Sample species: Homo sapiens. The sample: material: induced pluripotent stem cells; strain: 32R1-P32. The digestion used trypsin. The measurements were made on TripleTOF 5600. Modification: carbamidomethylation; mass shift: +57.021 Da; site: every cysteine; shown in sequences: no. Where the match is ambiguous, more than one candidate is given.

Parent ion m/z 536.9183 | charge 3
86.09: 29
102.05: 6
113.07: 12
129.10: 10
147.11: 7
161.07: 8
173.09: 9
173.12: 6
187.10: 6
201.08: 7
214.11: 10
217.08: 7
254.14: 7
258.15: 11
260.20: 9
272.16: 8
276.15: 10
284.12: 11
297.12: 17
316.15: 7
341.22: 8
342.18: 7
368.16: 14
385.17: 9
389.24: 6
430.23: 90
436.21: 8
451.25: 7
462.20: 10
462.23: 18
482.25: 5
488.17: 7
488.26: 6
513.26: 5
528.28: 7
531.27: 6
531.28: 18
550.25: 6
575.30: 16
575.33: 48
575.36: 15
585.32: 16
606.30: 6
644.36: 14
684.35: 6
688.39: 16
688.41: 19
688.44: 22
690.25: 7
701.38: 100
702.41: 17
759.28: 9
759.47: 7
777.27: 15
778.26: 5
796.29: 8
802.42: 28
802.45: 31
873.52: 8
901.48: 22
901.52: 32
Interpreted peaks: immonium L/I (86.09) | y2-H2O (258.15) | y2 (276.15) | int(PGE) (284.12) | y3-NH3 (316.15) | int(TPGE) (385.17) | y4 (430.23) | y9++ (451.25) | y5-H2O (513.26) | y6 (644.36) | y7-NH3 (684.35) | b7-H2O (690.25) | y7 (701.38) | b8-H2O (777.27)
What it could be:
  GMTSESDSIGLTPGEK 0.90
Molecular formula: C65H109N17O28S
Theoretical neutral mass: 1607.7349 Da
Precursor error: -1.1 ppm
Matched intensity: 36%
Backbone bonds with an ion: 5 of 15
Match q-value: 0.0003
Protein: DNA mismatch repair protein Msh6 (MSH6, P52701)
Taxon: Homo sapiens
Neutral mass: 1607.733 Da
Order taken from the database: G1-D7, S8-I9, L11-T12, P13-G14, E15-K16